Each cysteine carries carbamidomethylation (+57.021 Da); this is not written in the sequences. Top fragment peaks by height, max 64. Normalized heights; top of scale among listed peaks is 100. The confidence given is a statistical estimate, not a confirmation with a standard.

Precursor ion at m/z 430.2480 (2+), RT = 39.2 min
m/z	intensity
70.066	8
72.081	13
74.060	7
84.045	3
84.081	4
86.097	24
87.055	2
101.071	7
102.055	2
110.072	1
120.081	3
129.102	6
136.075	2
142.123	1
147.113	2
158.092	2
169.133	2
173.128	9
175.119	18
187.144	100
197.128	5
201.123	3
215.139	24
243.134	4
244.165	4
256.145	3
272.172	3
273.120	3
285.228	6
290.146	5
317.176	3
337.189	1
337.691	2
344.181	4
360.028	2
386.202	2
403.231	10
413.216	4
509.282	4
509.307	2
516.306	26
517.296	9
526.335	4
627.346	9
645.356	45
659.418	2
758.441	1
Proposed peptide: TLELLDR
Estimated confidence: 0.99
Other contenders: none in contention
Modifications: none; Elemental formula: C37H66N10O13; Error: +0.4 ppm; Bond coverage: 6 of 6; Measured neutral mass: 858.481 Da
Peak annotations:
175.119 y1
290.146 y2
403.231 y3
645.356 y5
758.441 y6
215.139 b2
344.181 b3
158.092 y1-NH3
273.120 y2-NH3
386.202 y3-NH3
627.346 y5-H2O
197.128 b2-H2O
74.060 a1
187.144 a2
243.134 LE internal
84.045 imm(E-H2O)
86.097 imm(L/I)
102.055 imm(E)

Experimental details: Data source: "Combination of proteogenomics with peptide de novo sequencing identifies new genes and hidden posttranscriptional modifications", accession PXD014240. The sample was obtained from Sordaria macrospora. Sample conditions: strain: R19027 (wild type); genotype: wild type; genome: PRJNA391581; material: mycelium; time: 7 days; medium: BMM liquid medium; method: trypsin digestion, pH 8. Proteins were digested with trypsin.